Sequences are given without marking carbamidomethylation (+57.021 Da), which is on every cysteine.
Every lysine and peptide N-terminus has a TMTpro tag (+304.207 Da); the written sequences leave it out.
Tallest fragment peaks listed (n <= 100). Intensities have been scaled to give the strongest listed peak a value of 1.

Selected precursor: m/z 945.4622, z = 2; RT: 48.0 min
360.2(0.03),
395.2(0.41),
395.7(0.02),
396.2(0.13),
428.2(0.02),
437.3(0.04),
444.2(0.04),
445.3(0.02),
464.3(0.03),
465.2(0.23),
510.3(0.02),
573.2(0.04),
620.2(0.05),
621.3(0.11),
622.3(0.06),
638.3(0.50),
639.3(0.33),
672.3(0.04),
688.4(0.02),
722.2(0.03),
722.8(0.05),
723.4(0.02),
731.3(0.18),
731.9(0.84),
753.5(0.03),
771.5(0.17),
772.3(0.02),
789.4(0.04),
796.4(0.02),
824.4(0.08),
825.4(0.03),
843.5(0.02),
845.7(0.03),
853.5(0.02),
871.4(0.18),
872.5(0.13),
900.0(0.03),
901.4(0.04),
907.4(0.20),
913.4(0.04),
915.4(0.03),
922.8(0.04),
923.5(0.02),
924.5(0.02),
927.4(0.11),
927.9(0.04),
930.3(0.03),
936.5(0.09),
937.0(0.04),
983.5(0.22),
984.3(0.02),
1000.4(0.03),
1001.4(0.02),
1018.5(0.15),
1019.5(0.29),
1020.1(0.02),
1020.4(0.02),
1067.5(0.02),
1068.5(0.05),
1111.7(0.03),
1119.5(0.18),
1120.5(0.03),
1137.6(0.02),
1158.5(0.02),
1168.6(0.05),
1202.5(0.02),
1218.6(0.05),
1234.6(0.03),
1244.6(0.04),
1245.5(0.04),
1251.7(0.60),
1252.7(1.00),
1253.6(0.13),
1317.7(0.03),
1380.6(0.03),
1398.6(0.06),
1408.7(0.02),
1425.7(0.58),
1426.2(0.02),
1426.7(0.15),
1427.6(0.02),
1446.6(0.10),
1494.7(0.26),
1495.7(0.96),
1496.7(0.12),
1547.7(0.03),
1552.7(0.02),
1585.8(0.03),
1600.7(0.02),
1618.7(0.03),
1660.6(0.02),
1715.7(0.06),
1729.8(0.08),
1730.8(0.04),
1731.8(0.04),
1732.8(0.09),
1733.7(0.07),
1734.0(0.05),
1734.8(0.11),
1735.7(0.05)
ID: CPCGQPDVVETAPR
Probability: 99%
PTMs: only the fixed ones
Elemental formula: C72[13C]7H129N21[15N]2O26S2
Calculated mass: 1888.9096 Da
Intensity explained: 22%
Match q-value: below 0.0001
Taxon: Streptomyces formicae
Observed mass: 1888.910 Da
Stretches of unproven order: P2-C3, P6-D7
Fragment assignments: 444.2 = y4, 573.2 = y5, 672.3 = y6, 771.5 = y7, 983.5 = y9, 1111.7 = y10, 1168.6 = y11, 1425.7 = y13, 465.2 = b1, 722.2 = b3, 907.4 = b5, 1119.5 = b7, 1218.6 = b8, 1317.7 = b9, 1446.6 = b10, 1547.7 = b11, 1618.7 = b12, 1715.7 = b13, 753.5 = y7-18, 1408.7 = y13-17, 1600.7 = b12-18, 437.3 = a1, 936.5 = parent-18^2+, 984.3 = y9 M+1, 1120.5 = b7 M+1

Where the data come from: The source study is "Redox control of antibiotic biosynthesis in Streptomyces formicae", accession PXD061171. Species of origin: Streptomyces formicae. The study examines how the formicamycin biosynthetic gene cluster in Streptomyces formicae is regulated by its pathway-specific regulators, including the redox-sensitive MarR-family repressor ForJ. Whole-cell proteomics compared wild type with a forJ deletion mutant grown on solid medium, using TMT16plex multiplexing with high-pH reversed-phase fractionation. The digesting enzyme was trypsin. How were the spectra acquired? On Orbitrap Eclipse, using CID. Fragment m/z values are accurate only to about 0.5.